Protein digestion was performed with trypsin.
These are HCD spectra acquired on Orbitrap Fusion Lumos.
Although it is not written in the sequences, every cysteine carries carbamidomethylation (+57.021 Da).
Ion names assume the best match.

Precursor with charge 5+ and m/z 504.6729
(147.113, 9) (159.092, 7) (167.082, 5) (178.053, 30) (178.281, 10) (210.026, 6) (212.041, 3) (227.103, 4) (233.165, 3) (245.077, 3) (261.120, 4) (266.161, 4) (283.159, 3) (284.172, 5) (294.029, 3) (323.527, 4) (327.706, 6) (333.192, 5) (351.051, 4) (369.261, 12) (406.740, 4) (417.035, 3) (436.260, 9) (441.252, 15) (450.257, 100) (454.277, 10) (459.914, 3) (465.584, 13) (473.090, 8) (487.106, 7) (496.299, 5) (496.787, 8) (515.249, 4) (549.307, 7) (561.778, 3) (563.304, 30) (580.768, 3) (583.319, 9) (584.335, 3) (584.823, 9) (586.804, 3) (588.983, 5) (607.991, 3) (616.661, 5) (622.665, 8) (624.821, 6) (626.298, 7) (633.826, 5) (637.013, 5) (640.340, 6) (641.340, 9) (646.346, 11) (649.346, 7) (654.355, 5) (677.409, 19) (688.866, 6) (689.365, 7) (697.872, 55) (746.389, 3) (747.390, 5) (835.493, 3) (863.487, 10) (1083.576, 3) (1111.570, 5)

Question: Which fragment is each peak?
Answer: 147.113: y1; 284.172: y2; 454.277: y4; 583.319: y5; 654.355: y6; 584.823: y11++; 649.346: y12++; 697.872: y13++; 465.584: y13+++; 327.706: b5++; 406.740: b7++; 450.257: b8++; 563.304: b10++; 588.983: b16+++; 622.665: b17+++; 646.346: b18+++; 689.365: b19+++; 266.161: y2-H2O; 283.159: y5-H2O++; 640.340: y12-H2O++; 688.866: y13-H2O++; 441.252: b8-H2O++; 227.103: int. PE

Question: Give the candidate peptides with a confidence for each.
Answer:
1. RLRLDTGSPEPETRGVTAEGIHK: 0.99
Probable co-eluting peptide: RVLPPNWK (2+), giving 333.192: y2; 369.261: b3; 641.340: y5; 677.409: b6; 863.487: b7